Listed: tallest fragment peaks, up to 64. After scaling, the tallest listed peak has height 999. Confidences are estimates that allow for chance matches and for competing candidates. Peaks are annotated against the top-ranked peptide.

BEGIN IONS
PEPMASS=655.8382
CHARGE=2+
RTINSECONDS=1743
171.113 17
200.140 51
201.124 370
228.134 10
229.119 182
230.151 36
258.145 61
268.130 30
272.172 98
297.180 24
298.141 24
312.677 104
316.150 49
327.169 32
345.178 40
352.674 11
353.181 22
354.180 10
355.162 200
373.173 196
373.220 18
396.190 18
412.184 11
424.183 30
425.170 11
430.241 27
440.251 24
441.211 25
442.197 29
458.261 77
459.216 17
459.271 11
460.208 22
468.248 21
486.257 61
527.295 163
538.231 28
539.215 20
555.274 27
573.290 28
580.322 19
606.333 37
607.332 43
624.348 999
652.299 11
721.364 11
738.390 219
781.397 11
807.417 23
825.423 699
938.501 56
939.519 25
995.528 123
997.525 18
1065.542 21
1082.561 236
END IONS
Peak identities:
272.172: y2 +PR
373.220: y3 +T
430.241: y4 +G
527.295: y5 +P
624.348: y6 +P
312.677: y6++
738.390: y7 +N
825.423: y8 +S
938.501: y9 +I
995.528: y10 +G
1082.561: y11 +S
229.119: b2 +N(deam)I
316.150: b3 +S
373.173: b4 +G
486.257: b5 +I
573.290: b6 +S
606.333: y6-H2O
721.364: y7-NH3
807.417: y8-H2O
1065.542: y11-NH3
298.141: b3-H2O
355.162: b4-H2O
468.248: b5-H2O
555.274: b6-H2O
201.124: a2
345.178: a4
458.261: a5
171.113: internal GI
258.145: internal ISG
353.181: internal PPGT
396.190: internal SNPP
Interpretation: N(deam)ISGISNPPGTPR (99%)
Mods: deamidation on N1
Chemical formula: C55H91N17O20
Calculated mass: 1309.6626 Da
Precursor mass error: -0.6 ppm
Protein: Single-stranded DNA-binding protein 3 (SSBP3, Q9BWW4)
Position in protein: 350-362
Species: Homo sapiens
Observed mass: 1309.662 Da

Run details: Sample origin: Homo sapiens. Fragmented by HCD.